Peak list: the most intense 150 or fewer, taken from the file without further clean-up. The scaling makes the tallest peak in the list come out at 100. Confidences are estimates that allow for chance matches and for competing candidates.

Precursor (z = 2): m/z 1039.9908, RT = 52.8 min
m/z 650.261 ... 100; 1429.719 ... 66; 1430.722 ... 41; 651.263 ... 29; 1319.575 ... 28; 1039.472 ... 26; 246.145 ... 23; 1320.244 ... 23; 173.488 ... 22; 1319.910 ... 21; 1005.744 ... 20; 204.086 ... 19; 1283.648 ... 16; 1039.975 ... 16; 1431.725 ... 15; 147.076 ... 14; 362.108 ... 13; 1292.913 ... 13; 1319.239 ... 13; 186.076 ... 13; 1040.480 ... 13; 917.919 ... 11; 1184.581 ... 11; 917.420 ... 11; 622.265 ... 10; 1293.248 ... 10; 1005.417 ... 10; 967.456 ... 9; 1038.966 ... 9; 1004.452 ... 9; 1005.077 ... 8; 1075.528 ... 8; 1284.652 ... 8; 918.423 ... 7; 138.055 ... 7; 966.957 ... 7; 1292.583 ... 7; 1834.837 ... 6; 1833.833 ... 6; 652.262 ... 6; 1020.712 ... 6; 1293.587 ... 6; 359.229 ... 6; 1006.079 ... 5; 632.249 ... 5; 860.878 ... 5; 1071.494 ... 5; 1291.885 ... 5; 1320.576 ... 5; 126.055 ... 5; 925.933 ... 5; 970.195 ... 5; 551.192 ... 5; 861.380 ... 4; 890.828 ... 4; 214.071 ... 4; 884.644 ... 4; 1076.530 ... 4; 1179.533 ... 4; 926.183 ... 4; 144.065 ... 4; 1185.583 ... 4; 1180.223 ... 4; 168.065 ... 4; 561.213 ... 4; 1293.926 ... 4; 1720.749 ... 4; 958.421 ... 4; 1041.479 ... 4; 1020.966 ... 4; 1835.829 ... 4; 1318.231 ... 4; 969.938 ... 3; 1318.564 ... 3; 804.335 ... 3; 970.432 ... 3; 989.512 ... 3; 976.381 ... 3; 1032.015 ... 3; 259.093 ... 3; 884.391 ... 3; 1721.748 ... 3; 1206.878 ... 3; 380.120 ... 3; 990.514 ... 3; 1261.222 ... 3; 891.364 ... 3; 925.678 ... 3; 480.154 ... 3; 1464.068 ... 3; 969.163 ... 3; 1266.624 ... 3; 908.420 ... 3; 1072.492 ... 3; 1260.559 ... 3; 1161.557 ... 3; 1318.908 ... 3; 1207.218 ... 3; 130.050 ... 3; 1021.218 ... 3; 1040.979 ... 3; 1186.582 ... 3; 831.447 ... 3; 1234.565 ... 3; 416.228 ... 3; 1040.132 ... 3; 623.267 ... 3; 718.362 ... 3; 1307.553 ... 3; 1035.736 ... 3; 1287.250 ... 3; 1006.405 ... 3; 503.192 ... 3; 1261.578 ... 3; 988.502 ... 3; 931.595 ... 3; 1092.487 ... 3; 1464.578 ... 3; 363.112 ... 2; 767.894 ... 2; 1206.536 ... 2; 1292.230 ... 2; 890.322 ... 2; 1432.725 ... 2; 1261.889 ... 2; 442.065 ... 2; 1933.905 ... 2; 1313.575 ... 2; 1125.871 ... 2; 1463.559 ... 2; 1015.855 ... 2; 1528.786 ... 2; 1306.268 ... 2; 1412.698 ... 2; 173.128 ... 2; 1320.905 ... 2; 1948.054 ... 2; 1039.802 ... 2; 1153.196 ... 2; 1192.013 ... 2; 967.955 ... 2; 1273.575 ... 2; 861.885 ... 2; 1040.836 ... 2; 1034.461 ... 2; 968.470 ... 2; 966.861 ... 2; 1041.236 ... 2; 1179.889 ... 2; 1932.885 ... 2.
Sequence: FC[+57.0215]GDAVPGSISSEGNELLVQ (0.99)
Chemical formula: C88H139N23O33S
Calculated monoisotopic mass: 2077.9626 Da
Error: +2.1 ppm
Matched intensity: 38%
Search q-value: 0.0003
Source protein: Procollagen C-endopeptidase enhancer 1 (PCOLCE, Q15113)
Precursor neutral mass: 2077.967 Da
Termini: one end was not made by the enzyme
Order not fixed by the main ion series: F1-D4, P7-G8, S12-E13, G14-L17
Ions assigned:
m/z 147.076: y1
m/z 246.145: y2
m/z 359.229: y3
m/z 988.502: y9
m/z 1075.528: y10
m/z 1429.719: y14
m/z 1528.786: y15
m/z 480.154: b4
m/z 551.192: b5
m/z 650.261: b6
m/z 804.335: b8
m/z 891.364: b9
m/z 1004.452: b10
m/z 1307.553: b13
m/z 1720.749: b17
m/z 1833.833: b18
m/z 1932.885: b19
m/z 130.050: y1-NH3
m/z 1412.698: y14-NH3
m/z 632.249: b6-H2O
m/z 622.265: a6
m/z 623.267: a6 isotope
m/z 651.263: b6 isotope
m/z 652.262: b6 2nd isotope
m/z 1076.530: y10 isotope
m/z 1430.722: y14 isotope
m/z 1431.725: y14 2nd isotope
m/z 1432.725: y14 3rd isotope
m/z 1721.748: b17 isotope
m/z 1834.837: b18 isotope
m/z 1835.829: b18 2nd isotope
m/z 1933.905: b19 isotope

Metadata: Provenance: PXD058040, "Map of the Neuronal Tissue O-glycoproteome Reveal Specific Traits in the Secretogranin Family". This one is from Homo sapiens. Serum-free conditioned medium was reduced, alkylated and trypsin-digested. GAG-glycopeptides were enriched by SAX, desalted, and depolymerised with chondroitinase ABC and/or heparinase II/III. Samples were run by nanoLC C18 on an Orbitrap Fusion in positive mode with stepped-energy HCD (20–40%). Experimental condition: strain: SH-SY5Y; material: conditioned culture medium (secretome); genotype: wild type; medium: serum-free RPMI. Proteins were proteolysed with trypsin. Spectra from Orbitrap Fusion, fragmentation method HCD.